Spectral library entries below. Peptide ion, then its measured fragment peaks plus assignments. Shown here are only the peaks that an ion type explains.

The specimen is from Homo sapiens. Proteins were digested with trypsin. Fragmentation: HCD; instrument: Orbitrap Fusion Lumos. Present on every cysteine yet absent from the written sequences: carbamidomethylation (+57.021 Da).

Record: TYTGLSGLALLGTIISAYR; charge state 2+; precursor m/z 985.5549
136.08	9 = Imm-Y
175.12	10 = y1
201.12	5 = int. LS
237.12	28 = a2
265.12	17 = b2
272.16	7 = int. TGL
338.18	7 = y2
359.19	6 = int. TGLS
405.18	9 = b4-H2O
409.22	6 = y3
423.19	6 = b4
496.25	24 = y4
518.26	7 = b5-H2O
609.33	13 = y5
662.31	10 = b7-H2O
722.42	9 = y6
775.40	8 = b8-H2O
823.47	12 = y7
846.43	12 = b9-H2O
864.45	5 = b9
880.49	100 = y8
959.52	8 = b10-H2O
977.53	6 = b10
993.57	62 = y9
1106.66	53 = y10
1177.69	79 = y11
1290.78	13 = y12
1291.78	15 = y12 13C
1347.80	39 = y13
1348.80	42 = y13 13C
1434.83	57 = y14
1435.83	63 = y14 13C
1604.93	10 = y16
1605.94	16 = y16 13C
P(correct): 0.99

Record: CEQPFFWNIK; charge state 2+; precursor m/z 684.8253
120.08	16 = Imm-F
129.10	12 = y1-H2O
133.04	14 = a1
147.11	13 = y1
159.09	8 = Imm-W
260.20	7 = y2
262.08	40 = a2
290.08	59 = b2
374.24	18 = y3
392.20	11 = int. PFF
418.14	36 = b3
560.32	20 = y4
692.32	9 = int. PFFWN
707.39	16 = y5
805.40	12 = int. PFFWNI
854.46	9 = y6
951.51	100 = y7
1062.54	26 = y8-NH3
P(correct): 0.99

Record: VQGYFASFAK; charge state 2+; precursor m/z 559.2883
120.08	4 = Imm-F
129.10	2 = y1-H2O
136.08	4 = Imm-Y
147.11	3 = y1
186.09	2 = int. QG
200.14	4 = a2
211.11	15 = b2-NH3
218.15	5 = y2
228.13	24 = b2
285.16	6 = b3
306.14	2 = int. FAS
365.22	6 = y3
368.16	3 = int. GYF
439.20	1 = int. GYFA
452.25	12 = y4
500.75	21 = y9-H2O++
509.75	2 = y9++
523.29	14 = y5
670.35	19 = y6
833.42	9 = y7
872.43	2 = y8-H2O
890.44	100 = y8
1001.47	19 = y9-NH3
1018.50	7 = y9
P(correct): 0.99